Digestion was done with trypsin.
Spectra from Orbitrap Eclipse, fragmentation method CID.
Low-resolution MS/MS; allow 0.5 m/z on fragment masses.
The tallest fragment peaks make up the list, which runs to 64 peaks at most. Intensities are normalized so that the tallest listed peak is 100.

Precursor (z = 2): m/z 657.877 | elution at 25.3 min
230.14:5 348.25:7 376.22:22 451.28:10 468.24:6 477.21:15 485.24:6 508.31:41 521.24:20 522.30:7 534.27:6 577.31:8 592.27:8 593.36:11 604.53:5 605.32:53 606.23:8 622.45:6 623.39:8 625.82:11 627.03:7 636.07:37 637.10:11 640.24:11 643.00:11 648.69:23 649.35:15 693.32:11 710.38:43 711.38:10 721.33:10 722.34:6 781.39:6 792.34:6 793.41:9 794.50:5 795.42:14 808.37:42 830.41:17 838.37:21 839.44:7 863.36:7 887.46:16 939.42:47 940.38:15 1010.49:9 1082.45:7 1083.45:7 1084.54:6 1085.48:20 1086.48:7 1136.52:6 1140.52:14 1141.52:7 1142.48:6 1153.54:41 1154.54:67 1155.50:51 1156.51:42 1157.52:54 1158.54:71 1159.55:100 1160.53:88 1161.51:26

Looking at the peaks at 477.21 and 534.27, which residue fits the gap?
Here the gap is 57.06, a match for glycine (G) with its residue mass of 57.02.

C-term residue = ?
R, arginine.

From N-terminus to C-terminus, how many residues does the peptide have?
The peptide has 12 residues.

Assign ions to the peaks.
* 485.24 = y5
* 710.38 = y8 +PGA
* 781.39 = y9 +A
* 838.37 = y10 +G
* 939.42 = y11 +T
* 376.22 = b1 +(+304.21)-A
* 477.21 = b2 +T
* 534.27 = b3 +G
* 605.32 = b4 +A
* 830.41 = b7 +PGA
* 887.46 = b8 +G
* 1140.52 = b11 +PGV
* 468.24 = y5-NH3
* 693.32 = y8-NH3
* 348.25 = a1
* 577.31 = a4
* 648.69 = precursor-H2O^2+
* 606.23 = b4 isotope
* 711.38 = y8 isotope
* 839.44 = y10 isotope
* 940.38 = y11 isotope
* 1141.52 = b11 isotope

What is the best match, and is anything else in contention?
(+304.21)-ATGAPGAGPGVR (prob. 0.99)